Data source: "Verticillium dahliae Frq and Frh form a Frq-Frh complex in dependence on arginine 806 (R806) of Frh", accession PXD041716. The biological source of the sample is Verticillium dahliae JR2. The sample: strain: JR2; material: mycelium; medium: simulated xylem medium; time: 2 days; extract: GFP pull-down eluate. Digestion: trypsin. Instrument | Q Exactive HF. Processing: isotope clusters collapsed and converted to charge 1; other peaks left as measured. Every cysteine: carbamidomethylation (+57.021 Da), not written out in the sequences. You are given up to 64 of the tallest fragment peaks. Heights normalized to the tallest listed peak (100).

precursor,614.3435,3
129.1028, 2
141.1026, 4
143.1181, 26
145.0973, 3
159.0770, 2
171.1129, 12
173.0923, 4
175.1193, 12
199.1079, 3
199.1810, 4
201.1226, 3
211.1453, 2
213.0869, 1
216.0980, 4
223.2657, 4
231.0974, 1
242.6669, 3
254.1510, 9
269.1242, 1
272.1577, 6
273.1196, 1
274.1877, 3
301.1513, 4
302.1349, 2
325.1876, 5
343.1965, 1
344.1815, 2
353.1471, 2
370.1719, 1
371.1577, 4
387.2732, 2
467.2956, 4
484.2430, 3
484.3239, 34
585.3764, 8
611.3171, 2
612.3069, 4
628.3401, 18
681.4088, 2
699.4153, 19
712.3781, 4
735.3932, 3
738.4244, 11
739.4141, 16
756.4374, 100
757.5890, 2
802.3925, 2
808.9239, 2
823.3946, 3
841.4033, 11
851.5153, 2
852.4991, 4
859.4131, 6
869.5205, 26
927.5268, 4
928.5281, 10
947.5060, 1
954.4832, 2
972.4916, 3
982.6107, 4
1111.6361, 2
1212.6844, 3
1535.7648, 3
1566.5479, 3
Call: AVTAQSATELIGNTPLVR
Estimated confidence: 0.99
Close rivals: -
Theoretical neutral mass: 1840.0054 Da
Matched intensity: 83%
Cleavages seen: 14 of 17
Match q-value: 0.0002
Protein's organism: Verticillium dahliae
Observed mass: 1840.009 Da
Cleavage: one end was not made by the enzyme
Order not fixed by the main ion series: A1-V2, Q5-A7
Peak annotations:
129.1028, 2 [?]
141.1026, 4 [?]
143.1181, 26 [a(2)]
145.0973, 3 [internal-TA-CO]
159.0770, 2 [internal-SA]
171.1129, 12 [b(2)]
173.0923, 4 [internal-TA]
175.1193, 12 [y(1)]
199.1079, 3 [internal-TP]
199.1810, 4 [?]
201.1226, 3 [internal-VT]
211.1453, 2 [internal-PL]
213.0869, 1 [internal-TE-H2O]
216.0980, 4 [internal-QS]
223.2657, 4 [?]
231.0974, 1 [internal-TE]
242.6669, 3 [y(4)²⁺]
254.1510, 9 [b(3)-H2O]
269.1242, 1 [?]
272.1577, 6 [b(3)]
273.1196, 1 [internal-GNT]
274.1877, 3 [y(2)]
301.1513, 4 [internal-TAQ]
302.1349, 2 [internal-ATE]
325.1876, 5 [b(4)-H2O]
343.1965, 1 [b(4)]
344.1815, 2 [internal-TEL]
353.1471, 2 [?]
370.1719, 1 [internal-GNTP]
371.1577, 4 [?]
387.2732, 2 [y(3)]
467.2956, 4 [y(4)-NH3]
484.2430, 3 [?]
484.3239, 34 [y(4)]
585.3764, 8 [y(5)]
611.3171, 2 [b(7)-H2O]
612.3069, 4 [b(7)-NH3]
628.3401, 18 [?]
681.4088, 2 [y(6)-H2O]
699.4153, 19 [y(6)]
712.3781, 4 [?]
735.3932, 3 [?]
738.4244, 11 [y(7)-H2O]
739.4141, 16 [y(7)-NH3]
756.4374, 100 [y(7)]
757.5890, 2 [?]
802.3925, 2 [?]
808.9239, 2 [?]
823.3946, 3 [?]
841.4033, 11 [b(9)-H2O]
851.5153, 2 [y(8)-H2O]
852.4991, 4 [y(8)-NH3]
859.4131, 6 [b(9)]
869.5205, 26 [y(8)]
927.5268, 4 [?]
928.5281, 10 [?]
947.5060, 1 [?]
954.4832, 2 [b(10)-H2O]
972.4916, 3 [b(10)]
982.6107, 4 [y(9)]
1111.6361, 2 [y(10)]
1212.6844, 3 [y(11)]
1535.7648, 3 [?]
1566.5479, 3 [?]